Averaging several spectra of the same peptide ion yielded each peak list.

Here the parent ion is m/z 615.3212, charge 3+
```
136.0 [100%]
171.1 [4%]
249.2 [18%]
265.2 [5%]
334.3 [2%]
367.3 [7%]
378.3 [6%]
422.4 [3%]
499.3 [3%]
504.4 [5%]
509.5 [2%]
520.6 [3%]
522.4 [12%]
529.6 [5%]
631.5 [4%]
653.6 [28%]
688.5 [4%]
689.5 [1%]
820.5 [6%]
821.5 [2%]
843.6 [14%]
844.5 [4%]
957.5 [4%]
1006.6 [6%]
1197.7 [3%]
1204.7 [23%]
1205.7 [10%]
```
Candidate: YVLYTPTYHAIHHTK (confidence 90%)
Formula: C88H126N22O22; Calculated monoisotopic mass: 1842.9417 Da; Bond coverage: 5 of 14; Residues whose order the peaks leave open: Y1-Y4, P6-T7, H9-I11, H12-K15
Matched peaks:
```
136.0 [100%] immonium Y
171.1 [4%] n/a
249.2 [18%] n/a
265.2 [5%] n/a
334.3 [2%] n/a
367.3 [7%] y3-H2O
378.3 [6%] n/a
422.4 [3%] y7++
499.3 [3%] n/a
504.4 [5%] n/a
509.5 [2%] n/a
520.6 [3%] n/a
522.4 [12%] y4
529.6 [5%] n/a
631.5 [4%] n/a
653.6 [28%] y11++
688.5 [4%] y6-H2O
689.5 [1%] y6-H2O isotope
820.5 [6%] b7-H2O
821.5 [2%] b7-H2O isotope
843.6 [14%] y7
844.5 [4%] y7 isotope
957.5 [4%] n/a
1006.6 [6%] y8
1197.7 [3%] n/a
1204.7 [23%] y10
1205.7 [10%] y10 isotope
```

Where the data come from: The sample is from Zea mays. Dissociation method: HCD. Fragment m/z values are accurate only to about 0.5.